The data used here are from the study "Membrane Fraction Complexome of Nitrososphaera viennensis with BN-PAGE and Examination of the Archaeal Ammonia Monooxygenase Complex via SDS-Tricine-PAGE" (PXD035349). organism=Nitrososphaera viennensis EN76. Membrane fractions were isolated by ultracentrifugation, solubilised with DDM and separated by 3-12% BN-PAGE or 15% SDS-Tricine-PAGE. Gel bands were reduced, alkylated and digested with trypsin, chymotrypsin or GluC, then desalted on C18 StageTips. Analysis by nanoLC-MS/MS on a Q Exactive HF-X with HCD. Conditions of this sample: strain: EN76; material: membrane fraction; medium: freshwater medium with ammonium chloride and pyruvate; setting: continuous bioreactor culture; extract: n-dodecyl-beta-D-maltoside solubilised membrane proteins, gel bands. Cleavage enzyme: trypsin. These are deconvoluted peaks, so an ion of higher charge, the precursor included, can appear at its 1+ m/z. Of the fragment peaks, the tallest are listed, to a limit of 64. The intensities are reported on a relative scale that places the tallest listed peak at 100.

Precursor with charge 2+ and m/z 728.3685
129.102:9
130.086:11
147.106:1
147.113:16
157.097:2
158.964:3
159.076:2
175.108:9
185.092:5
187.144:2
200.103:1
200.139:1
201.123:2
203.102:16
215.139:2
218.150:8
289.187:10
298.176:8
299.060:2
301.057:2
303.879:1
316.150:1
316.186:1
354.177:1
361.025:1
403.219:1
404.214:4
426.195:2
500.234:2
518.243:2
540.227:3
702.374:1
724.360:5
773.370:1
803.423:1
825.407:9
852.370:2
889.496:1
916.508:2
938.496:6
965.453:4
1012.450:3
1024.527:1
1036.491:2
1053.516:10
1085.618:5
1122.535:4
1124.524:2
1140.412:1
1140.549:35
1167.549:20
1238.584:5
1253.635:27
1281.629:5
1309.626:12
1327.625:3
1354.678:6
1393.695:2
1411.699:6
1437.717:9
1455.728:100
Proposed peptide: TTISDLTGQIDAAK plus a sodium ion in place of a proton (+21.982 Da), site not determined - 90%
Protein's organism: Nitrososphaera viennensis
Interpreted peaks: p 1455.728 | y11 1140.549 | y12 1253.635 | b11 1167.549 | y1 147.113 | b2 203.102 | b13 1309.626 | y1-NH3 130.086 | y3 289.187 | y10 1053.516 | y1-H2O 129.102 | a2 175.108 | y2 218.150 | b3-H2O 298.176 | y13 1354.678 | b12 1238.584 | a13 1281.629 | b2-H2O 185.092 | y11-H2O 1122.535 | y4 404.214 | b5 540.227 | y2-NH3 201.123 | internal TI-CO 187.144 | y9 916.508 | y10-NH3 1036.491 | internal TG 159.076 | internal TI 215.139 | b3 316.186 | y8 803.423 | y2-H2O 200.139 | y7 702.374 | b4 403.219